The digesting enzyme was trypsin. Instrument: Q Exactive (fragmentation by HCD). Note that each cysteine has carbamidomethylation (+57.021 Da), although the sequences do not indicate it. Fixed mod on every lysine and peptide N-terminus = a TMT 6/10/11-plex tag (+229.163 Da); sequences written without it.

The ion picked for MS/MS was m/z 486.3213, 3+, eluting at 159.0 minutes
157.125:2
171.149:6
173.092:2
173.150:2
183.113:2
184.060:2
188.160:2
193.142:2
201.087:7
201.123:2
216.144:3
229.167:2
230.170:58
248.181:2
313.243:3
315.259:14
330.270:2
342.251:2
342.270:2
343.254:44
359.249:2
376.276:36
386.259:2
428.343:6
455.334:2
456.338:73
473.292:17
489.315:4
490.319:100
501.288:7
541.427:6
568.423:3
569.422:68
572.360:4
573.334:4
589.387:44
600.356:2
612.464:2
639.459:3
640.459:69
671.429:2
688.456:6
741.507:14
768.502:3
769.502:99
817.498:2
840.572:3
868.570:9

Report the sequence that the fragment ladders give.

The precursor m/z of 486.3213 at charge 3+ translates to a neutral mass of 1455.942 Da.

y series from the C-terminal end, starting value H2O + H+ (19.018):
y1 376.276: +357.258 = K(+229.16)
y2 490.319: +114.043 = N
y3 589.387: +99.068 = V
y4 688.456: +99.069 = V
y5 817.498: +129.042 = E
Last y -> MH+ (whole peptide): 639.45 = an unresolved gap

b-ion series, N-terminus onward, starting at 1.007 (a proton):
b1 343.254: +342.247 = L/I with the terminal +229.16
b2 456.338: +113.084 = L/I
b3 569.422: +113.084 = L/I
b4 640.459: +71.037 = A
b5 769.502: +129.043 = E
b6 868.570: +99.068 = V
Gap from the last b ion to MH+ - H2O: 570.37 = an unresolved gap

The peptide that matches is IIIAEVVNK, with a calculated mass of 1455.943 Da. The ladders do not distinguish L from I.

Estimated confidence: almost certain
Explained peaks: 173.092 = internal-AE-CO, 201.087 = internal-AE, 230.170 = whole tag, 315.259 = a1, 343.254 = b1, 359.249 = y1-NH3, 376.276 = y1, 428.343 = a2, 456.338 = b2, 473.292 = y2-NH3, 490.319 = y2, 541.427 = a3, 569.422 = b3, 572.360 = y3-NH3, 589.387 = y3, 612.464 = a4, 640.459 = b4, 671.429 = y4-NH3, 688.456 = y4, 741.507 = a5, 769.502 = b5, 817.498 = y5, 840.572 = a6, 868.570 = b6